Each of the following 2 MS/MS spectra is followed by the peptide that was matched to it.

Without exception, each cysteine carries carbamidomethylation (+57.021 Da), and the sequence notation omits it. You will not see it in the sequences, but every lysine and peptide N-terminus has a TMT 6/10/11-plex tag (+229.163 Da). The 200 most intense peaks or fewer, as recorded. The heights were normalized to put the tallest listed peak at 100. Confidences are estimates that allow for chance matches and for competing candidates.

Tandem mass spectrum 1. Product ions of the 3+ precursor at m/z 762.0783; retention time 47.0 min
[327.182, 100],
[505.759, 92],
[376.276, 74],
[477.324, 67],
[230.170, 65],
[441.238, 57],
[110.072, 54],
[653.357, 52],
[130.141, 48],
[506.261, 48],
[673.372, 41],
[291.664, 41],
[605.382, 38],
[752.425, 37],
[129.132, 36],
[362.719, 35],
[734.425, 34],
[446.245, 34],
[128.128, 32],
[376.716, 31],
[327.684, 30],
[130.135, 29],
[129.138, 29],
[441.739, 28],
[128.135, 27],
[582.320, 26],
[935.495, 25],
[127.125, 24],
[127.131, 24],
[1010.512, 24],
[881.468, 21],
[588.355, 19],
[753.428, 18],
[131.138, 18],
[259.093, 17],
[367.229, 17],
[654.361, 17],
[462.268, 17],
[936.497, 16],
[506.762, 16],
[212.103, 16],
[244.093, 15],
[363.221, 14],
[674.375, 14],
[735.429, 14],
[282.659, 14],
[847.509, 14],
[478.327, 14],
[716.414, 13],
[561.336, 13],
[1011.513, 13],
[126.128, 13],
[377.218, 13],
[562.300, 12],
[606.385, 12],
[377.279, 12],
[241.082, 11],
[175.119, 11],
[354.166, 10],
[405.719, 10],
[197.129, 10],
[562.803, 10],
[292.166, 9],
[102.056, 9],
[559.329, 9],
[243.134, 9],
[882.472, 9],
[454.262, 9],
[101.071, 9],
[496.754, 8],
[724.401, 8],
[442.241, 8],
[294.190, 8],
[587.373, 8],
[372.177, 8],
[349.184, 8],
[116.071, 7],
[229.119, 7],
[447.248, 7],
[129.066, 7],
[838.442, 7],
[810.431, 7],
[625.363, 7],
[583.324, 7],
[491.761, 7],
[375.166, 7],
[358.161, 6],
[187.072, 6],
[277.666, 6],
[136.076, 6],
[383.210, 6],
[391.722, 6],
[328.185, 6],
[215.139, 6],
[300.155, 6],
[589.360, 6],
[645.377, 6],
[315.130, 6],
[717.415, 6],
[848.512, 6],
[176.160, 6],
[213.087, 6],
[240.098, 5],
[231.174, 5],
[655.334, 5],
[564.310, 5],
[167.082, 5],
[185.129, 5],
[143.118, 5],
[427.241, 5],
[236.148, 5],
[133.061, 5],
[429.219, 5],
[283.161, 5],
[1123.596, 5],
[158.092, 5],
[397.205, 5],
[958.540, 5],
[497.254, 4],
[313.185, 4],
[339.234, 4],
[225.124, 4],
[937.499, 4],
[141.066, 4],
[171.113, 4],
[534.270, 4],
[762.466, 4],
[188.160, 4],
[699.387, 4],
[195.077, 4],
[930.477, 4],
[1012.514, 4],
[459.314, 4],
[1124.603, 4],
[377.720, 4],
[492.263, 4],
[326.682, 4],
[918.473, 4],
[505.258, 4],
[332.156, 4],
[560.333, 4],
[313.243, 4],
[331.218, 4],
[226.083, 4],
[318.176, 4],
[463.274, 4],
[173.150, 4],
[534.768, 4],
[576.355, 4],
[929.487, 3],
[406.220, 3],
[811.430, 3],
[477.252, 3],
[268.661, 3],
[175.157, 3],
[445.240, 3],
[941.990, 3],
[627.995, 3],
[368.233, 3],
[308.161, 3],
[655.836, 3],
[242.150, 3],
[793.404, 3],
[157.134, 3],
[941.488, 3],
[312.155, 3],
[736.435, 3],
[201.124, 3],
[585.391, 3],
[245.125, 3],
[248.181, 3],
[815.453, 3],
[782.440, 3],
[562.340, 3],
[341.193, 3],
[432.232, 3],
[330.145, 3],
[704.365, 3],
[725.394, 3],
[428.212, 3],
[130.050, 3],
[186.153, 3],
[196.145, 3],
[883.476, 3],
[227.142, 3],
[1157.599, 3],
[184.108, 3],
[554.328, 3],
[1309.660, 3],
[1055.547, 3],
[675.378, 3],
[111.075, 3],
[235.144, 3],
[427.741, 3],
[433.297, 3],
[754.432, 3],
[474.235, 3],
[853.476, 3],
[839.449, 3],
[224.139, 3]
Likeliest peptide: HSQAVEELADQLEQTK (99%)
Peak annotations: 101.071 imm. Q, 102.056 imm. E, 110.072 imm. H, 111.075 imm. H 13C, 126.128 reporter ion, 127.125 reporter ion, 127.131 reporter ion, 128.128 reporter ion, 128.135 reporter ion, 129.132 reporter ion, 129.138 reporter ion, 130.135 reporter ion, 130.141 reporter ion, 131.138 reporter ion, 143.118 int AV-CO, 157.134 int LA-CO, 171.113 int AV, 185.129 int LA, 187.072 int AD, 201.124 int VE-CO, 215.139 int EL-CO, 225.124 int EL-H2O, 229.119 int VE, 230.170 cleaved tag, 231.174 cleaved tag 13C, 241.082 int EE-H2O, 242.150 int QL, 243.134 int EL, 244.093 int DQ, 259.093 int EE, 282.659 b_3-H2O^2+, 283.161 b_3-H2O^2+ 13C, 291.664 b_3^2+, 292.166 b_3^2+ 13C, 294.190 y_3-H2O^2+, 300.155 int AVE, 315.130 int ADQ, 318.176 b_4-H2O^2+, 327.182 b_4^2+, 327.684 b_4^2+ 13C, 328.185 b_4^2+ 13C2, 339.234 a_1, 354.166 int EEL-H2O, 358.161 int VEE, 367.229 b_1, 368.233 b_1 13C, 372.177 int EEL, 376.276 y_1, 376.716 b_5^2+, 377.218 b_5^2+ 13C, 377.279 y_1 13C, 377.720 b_5^2+ 13C2, 428.212 int QAVE, 432.232 b_6-H2O^2+, 441.238 b_6^2+, 441.739 b_6^2+ 13C, 442.241 b_6^2+ 13C2, 454.262 b_2, 459.314 y_2-H2O, 477.324 y_2, 478.327 y_2 13C, 496.754 b_7-H2O^2+, 497.254 b_7-H2O^2+ 13C, 505.759 b_7^2+, 506.261 b_7^2+ 13C, 506.762 b_7^2+ 13C2, 554.328 a_3, 562.300 b_8^2+, 562.803 b_8^2+ 13C, 564.310 b_3-H2O, 582.320 b_3, 583.324 b_3 13C, 587.373 y_3-H2O, 588.355 y_3-NH3, 589.360 y_3-NH3 13C, 605.382 y_3, 606.385 y_3 13C, 625.363 a_4, 653.357 b_4, 654.361 b_4 13C, 655.334 b_10^2+, 655.836 b_10^2+ 13C, 716.414 y_4-H2O, 717.415 y_4-H2O 13C, 734.425 y_4, 735.429 y_4 13C, 736.435 y_4 13C2, 752.425 b_5, 753.428 b_5 13C, 754.432 b_5 13C2, 847.509 y_5, 848.512 y_5 13C, 853.476 a_6, 881.468 b_6, 882.472 b_6 13C, 883.476 b_6 13C2, 958.540 y_6-NH3, 1010.512 b_7, 1011.513 b_7 13C, 1012.514 b_7 13C2, 1123.596 b_8, 1124.603 b_8 13C, 1309.660 b_10

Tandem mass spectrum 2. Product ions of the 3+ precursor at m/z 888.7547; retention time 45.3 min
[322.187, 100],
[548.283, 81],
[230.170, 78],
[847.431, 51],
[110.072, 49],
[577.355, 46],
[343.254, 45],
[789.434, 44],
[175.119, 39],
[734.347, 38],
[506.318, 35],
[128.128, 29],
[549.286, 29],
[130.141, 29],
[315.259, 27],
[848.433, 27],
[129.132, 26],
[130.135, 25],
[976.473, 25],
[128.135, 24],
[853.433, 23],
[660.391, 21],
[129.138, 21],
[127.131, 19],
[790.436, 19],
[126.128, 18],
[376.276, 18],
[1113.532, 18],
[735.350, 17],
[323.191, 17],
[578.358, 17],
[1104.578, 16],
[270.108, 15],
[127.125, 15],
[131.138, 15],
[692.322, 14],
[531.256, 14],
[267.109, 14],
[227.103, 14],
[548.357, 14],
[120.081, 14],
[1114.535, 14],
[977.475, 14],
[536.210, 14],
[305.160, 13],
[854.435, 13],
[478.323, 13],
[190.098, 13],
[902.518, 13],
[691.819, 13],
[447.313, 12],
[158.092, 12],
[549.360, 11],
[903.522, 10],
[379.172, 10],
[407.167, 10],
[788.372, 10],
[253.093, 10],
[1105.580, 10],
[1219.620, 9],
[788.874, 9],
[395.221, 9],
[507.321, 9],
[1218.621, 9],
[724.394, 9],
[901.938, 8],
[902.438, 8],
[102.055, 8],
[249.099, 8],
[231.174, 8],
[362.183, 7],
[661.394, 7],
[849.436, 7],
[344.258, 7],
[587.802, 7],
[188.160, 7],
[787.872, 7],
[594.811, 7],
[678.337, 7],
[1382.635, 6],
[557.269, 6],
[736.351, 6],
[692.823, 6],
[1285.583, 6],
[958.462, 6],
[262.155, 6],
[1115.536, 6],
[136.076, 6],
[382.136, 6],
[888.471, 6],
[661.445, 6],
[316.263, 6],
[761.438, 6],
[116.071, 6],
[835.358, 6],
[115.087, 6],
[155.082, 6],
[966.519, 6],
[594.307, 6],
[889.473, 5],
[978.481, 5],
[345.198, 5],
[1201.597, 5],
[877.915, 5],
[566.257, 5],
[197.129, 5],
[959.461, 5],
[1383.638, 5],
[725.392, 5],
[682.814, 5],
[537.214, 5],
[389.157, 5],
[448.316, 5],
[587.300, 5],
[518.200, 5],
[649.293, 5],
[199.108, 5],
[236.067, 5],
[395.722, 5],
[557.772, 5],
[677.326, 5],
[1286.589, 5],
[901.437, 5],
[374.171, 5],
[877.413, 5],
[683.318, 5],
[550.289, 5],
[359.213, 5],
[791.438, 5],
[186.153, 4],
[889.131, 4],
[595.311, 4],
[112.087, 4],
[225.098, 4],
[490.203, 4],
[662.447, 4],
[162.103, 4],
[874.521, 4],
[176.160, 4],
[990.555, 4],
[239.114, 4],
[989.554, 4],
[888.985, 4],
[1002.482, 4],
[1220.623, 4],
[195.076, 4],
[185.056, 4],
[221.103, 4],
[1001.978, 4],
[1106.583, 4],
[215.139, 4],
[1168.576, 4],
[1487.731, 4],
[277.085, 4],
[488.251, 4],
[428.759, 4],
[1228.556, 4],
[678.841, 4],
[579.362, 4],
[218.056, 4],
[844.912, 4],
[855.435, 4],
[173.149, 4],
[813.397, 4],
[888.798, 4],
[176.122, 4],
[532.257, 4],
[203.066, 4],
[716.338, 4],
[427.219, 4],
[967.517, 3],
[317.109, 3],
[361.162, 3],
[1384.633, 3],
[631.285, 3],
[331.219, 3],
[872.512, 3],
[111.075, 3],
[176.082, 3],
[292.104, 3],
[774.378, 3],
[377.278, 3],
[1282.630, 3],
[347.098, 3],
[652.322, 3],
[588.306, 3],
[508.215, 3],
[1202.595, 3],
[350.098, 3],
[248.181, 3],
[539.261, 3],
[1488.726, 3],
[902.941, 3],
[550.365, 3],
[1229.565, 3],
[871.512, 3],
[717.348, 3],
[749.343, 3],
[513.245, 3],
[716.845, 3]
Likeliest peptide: IYAM[+15.9949]EISDNPGDHELGEPEFR (99%)
Peak annotations: 102.055 imm. E, 110.072 imm. H, 111.075 imm. H 13C, 112.087 imm. R-NH3, 120.081 imm. F, 126.128 reporter ion, 127.125 reporter ion, 127.131 reporter ion, 128.128 reporter ion, 128.135 reporter ion, 129.132 reporter ion, 129.138 reporter ion, 130.135 reporter ion, 130.141 reporter ion, 131.138 reporter ion, 136.076 imm. Y, 155.082 int PG, 158.092 y_1-NH3, 175.119 y_1, 176.122 y_1 13C, 185.056 int SD-H2O, 199.108 int EP-CO, 203.066 int SD, 225.098 int DH-CO, 227.103 int EP, 230.170 cleaved tag, 231.174 cleaved tag 13C, 239.114 int HE-CO, 249.099 int HE-H2O, 253.093 int DH, 267.109 int HE, 270.108 int PGD, 277.085 int M[+15.9949]E, 305.160 y_2-NH3, 315.259 a_1, 316.263 a_1 13C, 317.109 int SDN, 322.187 y_2, 323.191 y_2 13C, 343.254 b_1, 344.258 b_1 13C, 374.171 int PEF, 382.136 int DHE, 407.167 int PGDH, 478.323 a_2, 506.318 b_2, 507.321 b_2 13C, 531.256 y_4-NH3, 532.257 y_4-NH3 13C, 536.210 int PGDHE, 537.214 int PGDHE 13C, 548.283 y_4, 549.286 y_4 13C, 550.289 y_4 13C2, 557.269 y_9^2+, 557.772 y_9^2+ 13C, 577.355 b_3, 578.358 b_3 13C, 579.362 b_3 13C2, 649.293 int PGDHEL, 660.391 b_4-CH4SO, 661.394 b_4-CH4SO 13C, 677.326 y_5, 682.814 y_12-H2O^2+, 683.318 y_12-H2O^2+ 13C, 691.819 y_12^2+, 692.322 y_12^2+ 13C, 692.823 y_12^2+ 13C2, 716.338 y_6-H2O, 717.348 y_6-H2O 13C, 724.394 b_4, 725.392 b_4 13C, 734.347 y_6, 735.350 y_6 13C, 736.351 y_6 13C2, 789.434 b_5-CH4SO, 790.436 b_5-CH4SO 13C, 791.438 b_5-CH4SO 13C2, 847.431 y_7, 848.433 y_7 13C, 849.436 y_7 13C2, 853.433 b_5, 854.435 b_5 13C, 855.435 b_5 13C2, 902.518 b_6-CH4SO, 903.522 b_6-CH4SO 13C, 958.462 y_8-H2O, 959.461 y_8-H2O 13C, 966.519 b_6, 967.517 b_6 13C, 976.473 y_8, 977.475 y_8 13C, 978.481 y_8 13C2, 989.554 b_7-CH4SO, 990.555 b_7-CH4SO 13C, 1104.578 b_8-CH4SO, 1105.580 b_8-CH4SO 13C, 1106.583 b_8-CH4SO 13C2, 1113.532 y_9, 1114.535 y_9 13C, 1115.536 y_9 13C2, 1168.576 b_8, 1218.621 b_9-CH4SO, 1219.620 b_9-CH4SO 13C, 1220.623 b_9-CH4SO 13C2, 1228.556 y_10, 1229.565 y_10 13C, 1282.630 b_9, 1285.583 y_11, 1286.589 y_11 13C, 1382.635 y_12, 1383.638 y_12 13C, 1384.633 y_12 13C2, 1487.731 b_12-CH4SO, 1488.726 b_12-CH4SO 13C

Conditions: Taxonomy: Mus musculus. The protease used was trypsin. Instrument: Q Exactive (fragmentation by HCD).